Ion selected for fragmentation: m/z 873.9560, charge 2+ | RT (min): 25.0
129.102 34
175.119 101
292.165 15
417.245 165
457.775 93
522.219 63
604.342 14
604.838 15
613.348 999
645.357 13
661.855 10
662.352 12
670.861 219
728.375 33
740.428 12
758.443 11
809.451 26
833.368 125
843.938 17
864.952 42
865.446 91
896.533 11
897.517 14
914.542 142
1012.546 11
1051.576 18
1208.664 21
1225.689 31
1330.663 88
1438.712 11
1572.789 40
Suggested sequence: YKDDPVDLRLDIER, probability 99%
Elemental formula: C76H123N21O26
Calculated monoisotopic mass: 1745.8948 Da
Precursor error: +1.5 ppm
Matched intensity: 95%
Order not shown by the fragments: Y1-K2, P5-D7, L8-R9, L10-D11, I12-E13
Ion assignments:
175.119 → y1
417.245 → y3
645.357 → y5
914.542 → y7
457.775 → y7++
1225.689 → y10
613.348 → y10++
670.861 → y11++
728.375 → y12++
292.165 → b2
522.219 → b4
833.368 → b7
1330.663 → b11
1572.789 → b13
896.533 → y7-H2O
897.517 → y7-NH3
1012.546 → y8-NH3
1208.664 → y10-NH3
604.342 → y10-H2O++
604.838 → y10-NH3++
661.855 → y11-H2O++
662.352 → y11-NH3++
1438.712 → y12-NH3
864.952 → precursor-H2O++
865.446 → precursor-NH3++

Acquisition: Sampled organism(s): Homo sapiens. The sample: strain: HEK293T; material: cells; treatment: control immunoprecipitation. For digestion, trypsin was used. Tandem mass spectra were obtained by HCD.